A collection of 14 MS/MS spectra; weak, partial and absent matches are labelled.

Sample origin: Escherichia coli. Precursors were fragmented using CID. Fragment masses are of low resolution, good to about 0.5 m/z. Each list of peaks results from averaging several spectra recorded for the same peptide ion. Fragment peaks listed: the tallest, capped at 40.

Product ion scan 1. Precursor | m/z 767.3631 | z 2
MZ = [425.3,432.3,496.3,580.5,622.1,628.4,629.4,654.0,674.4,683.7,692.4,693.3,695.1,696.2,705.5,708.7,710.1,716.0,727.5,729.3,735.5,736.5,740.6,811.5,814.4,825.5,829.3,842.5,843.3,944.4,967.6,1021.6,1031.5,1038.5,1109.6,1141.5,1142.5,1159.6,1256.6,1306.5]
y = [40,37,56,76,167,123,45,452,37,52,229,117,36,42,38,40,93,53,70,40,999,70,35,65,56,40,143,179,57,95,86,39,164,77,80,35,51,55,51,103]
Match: NIFQSDHPVAM(+15.99)MK (70%); alternatively NIFQSDHPVAMM(+15.99)K (25%)
The peaks do not settle the modification site.
Peak identities (first sequence): [(425.3, "y3 +M(+15.99)MK"), (496.3, "y4 +A"), (692.4, "y6 +PV"), (829.3, "y7 +H"), (944.4, "y8 +D"), (1031.5, "y9 +S"), (1159.6, "y10 +Q"), (580.5, "y10(2+)"), (1306.5, "y11 +F"), (654.0, "y11(2+)"), (705.5, "b6"), (842.5, "b7 +H"), (1038.5, "b9 +PV"), (1109.6, "b10 +A"), (1256.6, "b11 +M(+15.99)"), (674.4, "y6-18"), (811.5, "y7-18"), (1141.5, "y10-18"), (1142.5, "y10-17"), (825.5, "b7-17"), (1021.6, "b9-17"), (814.4, "a7"), (693.3, "y6+i")]

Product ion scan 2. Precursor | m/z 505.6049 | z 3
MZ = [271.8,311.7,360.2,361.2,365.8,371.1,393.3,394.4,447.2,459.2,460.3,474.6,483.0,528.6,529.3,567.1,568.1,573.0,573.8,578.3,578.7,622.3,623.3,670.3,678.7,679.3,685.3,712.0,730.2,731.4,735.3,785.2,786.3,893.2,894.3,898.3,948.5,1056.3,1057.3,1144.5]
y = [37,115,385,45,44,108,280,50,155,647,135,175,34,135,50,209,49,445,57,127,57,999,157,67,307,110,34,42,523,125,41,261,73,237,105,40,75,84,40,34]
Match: SAIVPVYYYVNAR (99%)
Calculated mass: 1513.7929 Da | Share of listed intensity explained: 87% | Bond coverage: 7 of 12 | Order taken from the database: S1-A2, I3-V4, P5-V6, N11-R13
Peak identities: [(360.2, "y3 +NAR"), (459.2, "y4 +V"), (311.7, "y5(2+) +Y"), (785.2, "y6 +Y"), (393.3, "y6(2+)"), (948.5, "y7 +Y"), (474.6, "y7(2+)"), (1144.5, "y9 +PV"), (573.0, "y9(2+)"), (678.7, "y11(2+) +IV"), (371.1, "b4"), (567.1, "b6 +PV"), (730.2, "b7 +Y"), (365.8, "b7(2+)"), (893.2, "b8 +Y"), (447.2, "b8(2+)"), (1056.3, "b9 +Y"), (528.6, "b9(2+)"), (578.3, "b10(2+) +V"), (622.3, "y5 or y10(2+)"), (361.2, "y3+i"), (460.3, "y4+i"), (568.1, "b6+i"), (786.3, "y6+i"), (894.3, "b8+i"), (1057.3, "b9+i")]

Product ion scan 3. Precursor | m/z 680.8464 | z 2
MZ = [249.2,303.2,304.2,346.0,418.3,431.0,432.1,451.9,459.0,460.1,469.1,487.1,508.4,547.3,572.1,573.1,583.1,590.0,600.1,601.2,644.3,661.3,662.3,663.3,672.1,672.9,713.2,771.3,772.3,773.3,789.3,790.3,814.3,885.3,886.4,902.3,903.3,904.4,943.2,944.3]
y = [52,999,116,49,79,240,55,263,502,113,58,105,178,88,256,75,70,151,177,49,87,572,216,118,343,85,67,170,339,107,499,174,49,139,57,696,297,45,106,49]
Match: Q(-17.03)AYILQNEDKR (99%)
Calculated mass: 1359.6783 Da | Share of listed intensity explained: 81% | Bond coverage: 8 of 10 | Order taken from the database: Q1-A2, K10-R11
Peak identities: [(303.2, "y2 +KR"), (418.3, "y3 +D"), (547.3, "y4 +E"), (661.3, "y5 +N"), (789.3, "y6 +Q"), (902.3, "y7 +L"), (451.9, "y7(2+)"), (508.4, "y8(2+) +I"), (590.0, "y9(2+) +Y"), (346.0, "b3 +Q(-17.03)AY"), (459.0, "b4 +I"), (572.1, "b5 +L"), (814.3, "b7 +QN"), (943.2, "b8 +E"), (771.3, "y6-18"), (885.3, "y7-17"), (431.0, "a4"), (672.1, "p-18(2+)"), (460.1, "b4+i"), (573.1, "b5+i"), (662.3, "y5+i"), (790.3, "y6+i"), (886.4, "y7-17+i"), (903.3, "y7+i"), (944.3, "b8+i")]

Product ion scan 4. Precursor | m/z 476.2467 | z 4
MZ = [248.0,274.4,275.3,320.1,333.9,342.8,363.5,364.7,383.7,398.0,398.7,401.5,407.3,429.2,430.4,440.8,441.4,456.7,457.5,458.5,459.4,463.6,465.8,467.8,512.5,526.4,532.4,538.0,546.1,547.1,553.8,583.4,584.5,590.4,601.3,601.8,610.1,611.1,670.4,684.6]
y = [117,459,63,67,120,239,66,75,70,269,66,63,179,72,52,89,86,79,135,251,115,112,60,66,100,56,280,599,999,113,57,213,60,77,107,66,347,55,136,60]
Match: RLIEATQFSMAHQDVR (95%)
Calculated mass: 1900.9578 Da | Share of listed intensity explained: 40% | Bond coverage: 5 of 15 | Order taken from the database: R1-E4, F8-D14, V15-R16
Peak identities: [(274.4, "y2 +VR"), (546.1, "y9(2+)"), (610.1, "y10(2+) +Q"), (440.8, "y11(3+) +T"), (512.5, "b4"), (583.4, "b5 +A"), (342.8, "b6(2+) +T"), (584.5, "b5+i")]

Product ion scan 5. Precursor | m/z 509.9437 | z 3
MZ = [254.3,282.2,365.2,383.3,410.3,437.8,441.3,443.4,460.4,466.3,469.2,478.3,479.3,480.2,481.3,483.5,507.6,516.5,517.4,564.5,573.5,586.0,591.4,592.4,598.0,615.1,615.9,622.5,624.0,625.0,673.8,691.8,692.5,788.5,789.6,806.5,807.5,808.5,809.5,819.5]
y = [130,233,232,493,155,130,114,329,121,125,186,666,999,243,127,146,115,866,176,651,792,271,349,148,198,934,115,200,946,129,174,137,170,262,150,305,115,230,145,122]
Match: Q(-17.03)AVTNPQNTLFAIK (99%)
Calculated mass: 1526.8093 Da | Share of listed intensity explained: 58% | Bond coverage: 7 of 13 | Order taken from the database: Q1-V3, P6-Q7, F11-K14
Peak identities: [(478.3, "y4"), (591.4, "y5 +L"), (692.5, "y6 +T"), (806.5, "y7 +N"), (516.5, "y9(2+) +PQ"), (573.5, "y10(2+) +N"), (624.0, "y11(2+) +T"), (282.2, "b3 +Q(-17.03)AV"), (383.3, "b4 +T"), (788.5, "y7-18"), (365.2, "b4-18"), (479.3, "b5-18"), (460.4, "b9-18(2+) or y4-18"), (469.2, "b9(2+) or a5"), (592.4, "y5+i"), (789.6, "y7-18+i"), (807.5, "y7+i")]

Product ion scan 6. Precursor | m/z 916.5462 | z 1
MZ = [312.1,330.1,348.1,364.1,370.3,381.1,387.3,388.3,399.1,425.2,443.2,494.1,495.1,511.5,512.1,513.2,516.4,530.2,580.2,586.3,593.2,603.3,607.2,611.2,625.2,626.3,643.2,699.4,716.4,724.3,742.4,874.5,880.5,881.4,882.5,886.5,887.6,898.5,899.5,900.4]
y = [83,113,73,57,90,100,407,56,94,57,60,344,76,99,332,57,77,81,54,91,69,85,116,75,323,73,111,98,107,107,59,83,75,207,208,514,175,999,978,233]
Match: SILSELVR (99%)
Calculated mass: 915.5389 Da | Share of listed intensity explained: 43% | Bond coverage: 4 of 7 | Order taken from the database: S1-I2, S4-E5, V7-R8
Peak identities: [(387.3, "y3 +LVR"), (603.3, "y5 +SE"), (716.4, "y6 +L"), (530.2, "b5"), (643.2, "b6 +L"), (370.3, "y3-17"), (586.3, "y5-17"), (699.4, "y6-17"), (512.1, "b5-18"), (625.2, "b6-18"), (724.3, "b7-18"), (898.5, "p-18"), (388.3, "y3+i"), (513.2, "b5-18+i"), (626.3, "b6-18+i")]

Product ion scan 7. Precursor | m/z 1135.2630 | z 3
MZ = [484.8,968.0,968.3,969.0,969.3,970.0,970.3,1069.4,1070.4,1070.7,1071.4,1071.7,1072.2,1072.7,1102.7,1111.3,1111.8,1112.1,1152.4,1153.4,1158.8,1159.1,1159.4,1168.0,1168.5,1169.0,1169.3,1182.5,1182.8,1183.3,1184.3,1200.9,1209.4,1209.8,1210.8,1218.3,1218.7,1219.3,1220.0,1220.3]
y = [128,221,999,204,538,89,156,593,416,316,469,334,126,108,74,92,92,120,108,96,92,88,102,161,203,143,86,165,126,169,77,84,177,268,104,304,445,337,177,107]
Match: VLDGSGKPLDGLPSPDTTETGALITPPFNPLQR (60%)
Peak identities: [(968.3, "y8"), (484.8, "y8(2+)"), (1069.4, "y9 +T"), (1182.5, "y10 +I"), (1183.3, "y22(2+)"), (1152.4, "b12"), (1111.3, "b23(2+)"), (1168.5, "b24(2+) +I"), (1218.7, "b25(2+) +T"), (1102.7, "b23-18(2+)"), (1159.1, "b24-18(2+)"), (1070.4, "y9+i"), (1153.4, "b12+i")]

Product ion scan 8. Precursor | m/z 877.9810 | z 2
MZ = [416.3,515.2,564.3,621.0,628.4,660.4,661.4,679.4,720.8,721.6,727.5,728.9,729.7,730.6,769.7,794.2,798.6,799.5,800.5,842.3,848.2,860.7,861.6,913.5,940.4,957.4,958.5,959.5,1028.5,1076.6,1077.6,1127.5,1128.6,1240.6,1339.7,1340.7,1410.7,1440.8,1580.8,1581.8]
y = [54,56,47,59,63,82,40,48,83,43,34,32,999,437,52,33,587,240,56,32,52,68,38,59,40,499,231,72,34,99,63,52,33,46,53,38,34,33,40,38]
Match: PAEPQRYDAVLVAIGR (99%)
Calculated mass: 1753.9475 Da | Share of listed intensity explained: 76% | Bond coverage: 10 of 15 | Order taken from the database: P1-E3, P4-R6, I14-G15
Peak identities: [(416.3, "y4"), (628.4, "y6 +LV"), (727.5, "y7 +V"), (798.6, "y8 +A"), (913.5, "y9 +D"), (1076.6, "y10 +Y"), (729.7, "y13(2+) +PQR"), (679.4, "b6"), (842.3, "b7 +Y"), (957.4, "b8 +D"), (1028.5, "b9 +A"), (1127.5, "b10 +V"), (564.3, "b10(2+)"), (1240.6, "b11 +L"), (1339.7, "b12 +V"), (1410.7, "b13 +A"), (1580.8, "b15 +IG"), (1440.8, "y13-17"), (940.4, "b8-17"), (720.8, "y13-18(2+) or y13-17(2+)"), (799.5, "y8+i"), (958.5, "b8+i"), (1077.6, "y10+i"), (1128.6, "b10+i"), (1340.7, "b12+i"), (1581.8, "b15+i")]

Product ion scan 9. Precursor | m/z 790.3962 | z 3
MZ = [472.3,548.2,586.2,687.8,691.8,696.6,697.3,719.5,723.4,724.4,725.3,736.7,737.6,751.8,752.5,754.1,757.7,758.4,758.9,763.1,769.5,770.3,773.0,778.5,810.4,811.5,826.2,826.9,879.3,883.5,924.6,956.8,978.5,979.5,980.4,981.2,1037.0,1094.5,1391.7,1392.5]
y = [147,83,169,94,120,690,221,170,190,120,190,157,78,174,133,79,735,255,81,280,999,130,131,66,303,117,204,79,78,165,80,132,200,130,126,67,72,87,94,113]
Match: VPTC(+57.02)M(+15.99)IFIPSINGISHNPAER (99%)
Calculated mass: 2368.1668 Da | Share of listed intensity explained: 45% | Bond coverage: 11 of 20 | Order taken from the database: M5-I6, F7-I8, P9-I11, N12-I14, P18-R21
Peak identities: [(472.3, "y4"), (586.2, "y5 +N"), (723.4, "y6 +H"), (810.4, "y7 +S"), (1094.5, "y10 +NGI"), (548.2, "y10(2+)"), (1391.7, "y13 +PSI"), (696.6, "y13(2+)"), (826.9, "y15(2+) +FI"), (956.8, "y17(2+) +M(+15.99)I"), (1037.0, "y18(2+) +C(+57.02)"), (725.3, "y19(3+) +T"), (757.7, "y20(3+) +P"), (978.5, "b8"), (811.5, "y7+i"), (979.5, "b8+i")]

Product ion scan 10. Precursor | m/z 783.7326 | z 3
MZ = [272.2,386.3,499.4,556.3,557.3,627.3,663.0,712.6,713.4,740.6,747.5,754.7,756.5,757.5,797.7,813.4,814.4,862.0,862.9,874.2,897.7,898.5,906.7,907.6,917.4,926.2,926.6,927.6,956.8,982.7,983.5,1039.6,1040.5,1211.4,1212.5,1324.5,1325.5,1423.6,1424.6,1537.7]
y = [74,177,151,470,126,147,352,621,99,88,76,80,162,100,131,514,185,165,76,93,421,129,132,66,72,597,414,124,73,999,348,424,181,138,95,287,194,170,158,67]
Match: Q(-17.03)GFELDATHGTAIVLGEAGINPR (99%)
Calculated mass: 2348.1761 Da | Share of listed intensity explained: 82% | Bond coverage: 10 of 22 | Order taken from the database: Q1-A12, P22-R23
Peak identities: [(272.2, "y2 +PR"), (386.3, "y3 +N"), (499.4, "y4 +I"), (556.3, "y5 +G"), (627.3, "y6 +A"), (756.5, "y7 +E"), (813.4, "y8 +G"), (926.6, "y9 +L"), (1211.4, "b12"), (1324.5, "b13 +I"), (663.0, "b13(2+)"), (1423.6, "b14 +V"), (712.6, "b14(2+)"), (797.7, "b16(2+) +LG"), (862.0, "b17(2+) +E"), (897.7, "b18(2+) +A"), (926.2, "b19(2+) +G"), (982.7, "b20(2+) +I"), (1039.6, "b21(2+) or b10"), (557.3, "y5+i"), (757.5, "y7+i"), (814.4, "y8+i"), (927.6, "y9+i"), (1212.5, "b12+i"), (1325.5, "b13+i"), (1424.6, "b14+i")]

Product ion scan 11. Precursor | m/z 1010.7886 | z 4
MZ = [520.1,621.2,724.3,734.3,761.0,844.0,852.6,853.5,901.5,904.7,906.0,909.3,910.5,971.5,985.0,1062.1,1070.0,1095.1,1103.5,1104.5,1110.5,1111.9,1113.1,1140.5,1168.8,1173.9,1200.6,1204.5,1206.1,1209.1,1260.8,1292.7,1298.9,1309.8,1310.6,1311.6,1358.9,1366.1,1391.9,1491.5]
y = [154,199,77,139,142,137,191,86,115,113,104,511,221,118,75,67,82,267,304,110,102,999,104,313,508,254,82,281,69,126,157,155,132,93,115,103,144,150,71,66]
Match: SLEGLSPTNKPSVPILAIPTTAGTAAEVTINYVITDEEK (90%)
Calculated mass: 4039.1253 Da | Share of listed intensity explained: 68% | Bond coverage: 13 of 38 | Order taken from the database: S1-V13, P14-I15, P19-A22, G23-T24, A26-V28, T29-I30, N31-V33, D36-K39
Peak identities: [(520.1, "y4"), (621.2, "y5 +T"), (734.3, "y6 +I"), (1110.5, "y9 +NYV"), (1111.9, "y21(2+)"), (1168.8, "y22(2+) +I"), (1204.5, "y23(2+) +A"), (1260.8, "y24(2+) +L"), (1366.1, "y26(2+) +PI"), (1310.6, "b13"), (761.0, "b15(2+) +PI"), (909.3, "b18(2+) +LAI"), (1095.1, "b22(2+)"), (1173.9, "b24(2+) +GT"), (1209.1, "b25(2+) +A"), (1358.9, "b28(2+) +AEV"), (1292.7, "b13-18"), (1103.5, "y21-17(2+) or y21-18(2+)"), (1200.6, "b25-17(2+) or b25-18(2+)"), (1311.6, "b13+i")]

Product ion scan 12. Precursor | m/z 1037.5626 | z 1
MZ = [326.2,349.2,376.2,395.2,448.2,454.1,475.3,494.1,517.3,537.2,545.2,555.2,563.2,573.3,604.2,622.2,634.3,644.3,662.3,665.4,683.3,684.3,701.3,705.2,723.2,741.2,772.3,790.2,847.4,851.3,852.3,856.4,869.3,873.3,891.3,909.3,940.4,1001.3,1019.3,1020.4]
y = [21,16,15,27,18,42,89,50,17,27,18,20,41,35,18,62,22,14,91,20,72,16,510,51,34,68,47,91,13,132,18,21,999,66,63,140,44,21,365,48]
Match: PAPAPEVQTK (99%)
Calculated mass: 1036.5553 Da | Share of listed intensity explained: 59% | Bond coverage: 6 of 9 | Order taken from the database: P3-A4, P5-E6, T9-K10
Peak identities: [(475.3, "y4"), (701.3, "y6 +PE"), (869.3, "y8 +PA"), (940.4, "y9 +A"), (563.2, "b6"), (662.3, "b7 +V"), (790.2, "b8 +Q"), (851.3, "y8-18"), (873.3, "b9-18")]

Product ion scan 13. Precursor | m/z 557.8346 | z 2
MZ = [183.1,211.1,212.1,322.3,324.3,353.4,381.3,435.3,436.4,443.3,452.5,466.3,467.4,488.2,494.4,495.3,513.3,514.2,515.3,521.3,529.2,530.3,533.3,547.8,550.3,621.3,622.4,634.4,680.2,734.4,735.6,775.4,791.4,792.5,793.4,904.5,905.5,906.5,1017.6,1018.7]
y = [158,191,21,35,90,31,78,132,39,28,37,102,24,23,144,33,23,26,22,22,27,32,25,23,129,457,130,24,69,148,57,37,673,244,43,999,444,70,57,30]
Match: PILGLADLFR (99%)
Calculated mass: 1113.6546 Da | Share of listed intensity explained: 89% | Bond coverage: 8 of 9 | Order taken from the database: F9-R10
Peak identities: [(322.3, "y2 +FR"), (435.3, "y3 +L"), (550.3, "y4 +D"), (621.3, "y5 +A"), (734.4, "y6 +L"), (791.4, "y7 +G"), (904.5, "y8 +L"), (1017.6, "y9 +I"), (211.1, "b2 +PI"), (324.3, "b3 +L"), (381.3, "b4 +G"), (494.4, "b5 +L"), (533.3, "y4-17"), (775.4, "b8-18"), (183.1, "a2"), (466.3, "a5"), (436.4, "y3+i"), (495.3, "b5+i"), (622.4, "y5+i"), (735.6, "y6+i"), (792.5, "y7+i"), (905.5, "y8+i"), (1018.7, "y9+i")]

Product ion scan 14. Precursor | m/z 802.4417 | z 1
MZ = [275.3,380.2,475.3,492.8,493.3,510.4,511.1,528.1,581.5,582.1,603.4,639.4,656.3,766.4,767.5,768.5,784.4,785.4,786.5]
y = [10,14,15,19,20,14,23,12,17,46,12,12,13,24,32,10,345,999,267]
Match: QAQSLAGK (99%)
Calculated mass: 801.4345 Da | Share of listed intensity explained: 71% | Bond coverage: 0 of 7 | Order taken from the database: Q1-K8
Peak identities: [(784.4, "p-18"), (785.4, "p-17")]